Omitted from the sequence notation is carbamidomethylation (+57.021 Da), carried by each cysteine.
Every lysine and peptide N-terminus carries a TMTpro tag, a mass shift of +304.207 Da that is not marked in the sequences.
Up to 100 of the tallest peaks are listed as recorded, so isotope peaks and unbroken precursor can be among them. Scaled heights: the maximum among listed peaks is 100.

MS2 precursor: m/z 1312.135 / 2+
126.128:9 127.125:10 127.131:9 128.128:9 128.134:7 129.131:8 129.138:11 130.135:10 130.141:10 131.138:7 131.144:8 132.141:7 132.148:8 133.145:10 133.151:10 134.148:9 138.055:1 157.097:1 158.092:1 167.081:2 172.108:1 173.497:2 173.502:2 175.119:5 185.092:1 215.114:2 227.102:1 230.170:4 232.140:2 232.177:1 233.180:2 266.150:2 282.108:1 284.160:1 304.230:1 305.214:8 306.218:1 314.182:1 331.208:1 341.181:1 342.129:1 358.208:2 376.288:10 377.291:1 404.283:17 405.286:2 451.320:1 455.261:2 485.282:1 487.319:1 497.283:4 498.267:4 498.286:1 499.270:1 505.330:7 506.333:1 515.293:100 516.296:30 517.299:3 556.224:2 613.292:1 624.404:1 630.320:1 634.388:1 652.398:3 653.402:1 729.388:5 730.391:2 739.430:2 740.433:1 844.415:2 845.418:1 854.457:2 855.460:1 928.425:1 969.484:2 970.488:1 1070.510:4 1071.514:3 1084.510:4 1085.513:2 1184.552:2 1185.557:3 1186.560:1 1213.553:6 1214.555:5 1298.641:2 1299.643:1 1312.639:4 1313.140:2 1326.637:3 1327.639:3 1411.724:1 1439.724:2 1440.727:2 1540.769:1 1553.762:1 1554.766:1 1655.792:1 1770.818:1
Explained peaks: 175.119 -> y1 +R, 232.140 -> y2 +G, 331.208 -> y3 +V, 515.293 -> y5 +PS, 630.320 -> y6 +D, 729.388 -> y7 +V, 844.415 -> y8 +D, 1070.510 -> y10 +PE, 1184.552 -> y11 +N, 404.283 -> b1 +V, 505.330 -> b2 +T, 652.398 -> b3 +F, 739.430 -> b4 +S, 854.457 -> b5 +D, 969.484 -> b6 +D, 1084.510 -> b7 +D, 1213.553 -> b8 +E, 1326.637 -> b9 +I, 1439.724 -> b10 +I, 1553.762 -> b11 +N, 158.092 -> y1-NH3, 215.114 -> y2-NH3, 314.182 -> y3-NH3, 497.283 -> y5-H2O, 498.267 -> y5-NH3, 613.292 -> y6-NH3, 487.319 -> b2-H2O, 634.388 -> b3-H2O, 376.288 -> a1, 624.404 -> a3, 1185.557 -> a8, 1298.641 -> a9, 1411.724 -> a10, 157.097 -> int VG, 167.081 -> int PS-H2O, 185.092 -> int PS, 227.102 -> int PE, 266.150 -> int PSV-H2O, 284.160 -> int PSV, 341.181 -> int PSVG, 342.129 -> int PED, 556.224 -> int PEDVD, 305.214 -> cleaved tag, 126.128 -> reporter ion, 127.125 -> reporter ion, 127.131 -> reporter ion, 128.128 -> reporter ion, 128.134 -> reporter ion, 129.131 -> reporter ion, 129.138 -> reporter ion, 130.135 -> reporter ion, 130.141 -> reporter ion, 131.138 -> reporter ion, 131.144 -> reporter ion, 132.141 -> reporter ion, 132.148 -> reporter ion, 133.145 -> reporter ion, 133.151 -> reporter ion, 134.148 -> reporter ion, 306.218 -> cleaved tag 13C, 377.291 -> a1 13C, 405.286 -> b1 13C, 498.286 -> y5-H2O 13C, 499.270 -> y5-NH3 13C, 506.333 -> b2 13C, 516.296 -> y5 13C, 517.299 -> y5 13C2, 653.402 -> b3 13C, 730.391 -> y7 13C, 740.433 -> b4 13C, 845.418 -> y8 13C, 855.460 -> b5 13C, 970.488 -> b6 13C, 1071.514 -> y10 13C, 1085.513 -> b7 13C, 1186.560 -> a8 13C, 1214.555 -> b8 13C, 1299.643 -> a9 13C, 1327.639 -> b9 13C, 1440.727 -> b10 13C, 1554.766 -> b11 13C
Rank 1: VTFSDDDEIINPEDVDPSVGR (99%)
Modified residues: only the fixed ones
Elemental formula: C106[13C]7H176N26[15N]2O43
Intensity explained: 94%
From protein: Nuclear inhibitor of protein phosphatase 1 (Ppp1r8, A0A0G2JWS4)
Protein's organism: Rattus norvegicus
Precursor neutral mass: 2622.255 Da
Residues the ladder does not order: P12-E13, P17-S18

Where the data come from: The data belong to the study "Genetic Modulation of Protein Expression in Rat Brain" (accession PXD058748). Species of origin: Rattus norvegicus. Recorded for this sample: material: whole brain. Enzyme used for proteolysis: trypsin. Spectra were recorded on Orbitrap Fusion using HCD fragmentation.